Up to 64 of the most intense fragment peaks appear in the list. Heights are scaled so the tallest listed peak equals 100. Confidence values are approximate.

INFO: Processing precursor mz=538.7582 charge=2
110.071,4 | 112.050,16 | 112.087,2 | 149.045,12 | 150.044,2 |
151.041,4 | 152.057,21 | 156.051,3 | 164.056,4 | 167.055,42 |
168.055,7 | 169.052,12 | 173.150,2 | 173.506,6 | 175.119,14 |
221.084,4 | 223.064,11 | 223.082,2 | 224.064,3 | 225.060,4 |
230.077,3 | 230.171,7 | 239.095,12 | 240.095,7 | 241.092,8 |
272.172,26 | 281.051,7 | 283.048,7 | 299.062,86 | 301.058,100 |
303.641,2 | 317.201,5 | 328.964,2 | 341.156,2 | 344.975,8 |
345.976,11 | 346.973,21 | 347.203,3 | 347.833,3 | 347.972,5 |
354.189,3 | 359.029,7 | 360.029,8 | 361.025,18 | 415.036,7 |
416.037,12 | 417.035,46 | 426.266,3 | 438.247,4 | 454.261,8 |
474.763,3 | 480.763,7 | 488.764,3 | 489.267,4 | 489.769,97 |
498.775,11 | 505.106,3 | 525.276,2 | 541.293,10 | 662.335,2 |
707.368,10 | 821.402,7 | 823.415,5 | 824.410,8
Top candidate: (+229.16)-SHSPS(+79.97)PR 0.98
Modified residues: a TMT 6/10/11-plex tag on the N-terminus and phosphorylation on S5; Theoretical neutral mass: 1075.5015 Da; Precursor error: +0.4 ppm; Protein match: Zinc finger protein 638 (ZNF638, Q14966); Residues: 488-494; Organism: Homo sapiens; Residues whose order the peaks leave open: P4-S5
Ion assignments:
110.071 → imm. H
112.087 → imm. R-NH3
175.119 → y1
230.171 → cleaved tag
272.172 → y2
317.201 → b1
354.189 → b5-H3PO4++
426.266 → a2
438.247 → y4-H3PO4
454.261 → b2
489.769 → precursor-H3PO4++
525.276 → y5-H3PO4
541.293 → b3
662.335 → y6-H3PO4
707.368 → b5-H3PO4

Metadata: The material is from Homo sapiens. Sample conditions: material: pituitary tumour tissue; clinical group: non-functioning pituitary tumour; extract: TiO2 phosphopeptide enrichment; tmt channels: non-invasive/non-recurrent (126), invasive (127, 129), recurrent (130); fraction: bRPLC fraction 3. Digestion enzyme: trypsin. Peptides were fragmented with HCD and the spectra were recorded on LTQ Orbitrap.